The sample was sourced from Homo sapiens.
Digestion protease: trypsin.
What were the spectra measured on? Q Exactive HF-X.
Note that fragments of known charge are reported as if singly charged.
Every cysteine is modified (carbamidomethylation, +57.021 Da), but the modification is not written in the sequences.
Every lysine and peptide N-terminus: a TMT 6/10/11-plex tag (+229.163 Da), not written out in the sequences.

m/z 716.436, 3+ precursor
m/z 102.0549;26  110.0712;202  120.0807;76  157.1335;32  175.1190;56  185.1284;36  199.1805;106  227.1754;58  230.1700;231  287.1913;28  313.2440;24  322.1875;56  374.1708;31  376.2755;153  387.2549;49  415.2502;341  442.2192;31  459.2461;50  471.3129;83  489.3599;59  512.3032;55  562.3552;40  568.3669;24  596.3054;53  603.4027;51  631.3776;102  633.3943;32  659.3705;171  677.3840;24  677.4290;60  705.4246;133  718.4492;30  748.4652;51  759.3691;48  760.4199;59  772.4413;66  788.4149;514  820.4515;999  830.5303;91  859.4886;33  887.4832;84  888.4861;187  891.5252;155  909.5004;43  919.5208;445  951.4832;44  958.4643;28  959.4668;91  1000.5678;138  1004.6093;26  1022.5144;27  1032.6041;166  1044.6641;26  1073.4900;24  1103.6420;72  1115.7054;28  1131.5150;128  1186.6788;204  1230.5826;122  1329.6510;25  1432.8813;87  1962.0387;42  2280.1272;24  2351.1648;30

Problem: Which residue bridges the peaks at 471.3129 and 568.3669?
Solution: Observed 97.0540, residue mass 97.0528, matched to proline (P).

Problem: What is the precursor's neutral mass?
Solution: 2146.286 Da. Working: subtract the proton mass 1.00728 from the m/z, then multiply by 3.

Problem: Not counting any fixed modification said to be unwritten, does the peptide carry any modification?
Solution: Negative.

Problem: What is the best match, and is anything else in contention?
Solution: AIGPHDVLATLLNNLK (99%)

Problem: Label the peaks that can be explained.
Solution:
Imm-H: 110.07
internal LA-28: 157.13
internal LA: 185.13
internal LL-28: 199.18
internal LL: 227.18
intact tag: 230.17
y1: 376.28
b3: 471.31
y2: 489.36
b4: 568.37
y3: 603.40
a5: 677.43
b5: 705.42
b6: 820.45
y5: 830.53
a7: 891.53
b7: 919.52
a8: 1004.61
b8: 1032.60
y7: 1044.66
b9: 1103.64
y8: 1115.71
b10-18: 1186.68

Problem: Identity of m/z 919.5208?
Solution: The signal at m/z 919.5208 is annotated b7: the first 7 residues (AIGPHDV), charge 1+.

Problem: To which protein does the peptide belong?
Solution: Splicing factor 3B subunit 1 (SF3B1, O75533), residues 1087 to 1102.

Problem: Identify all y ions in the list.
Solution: y1, y2, y3, y5, y7 and y8.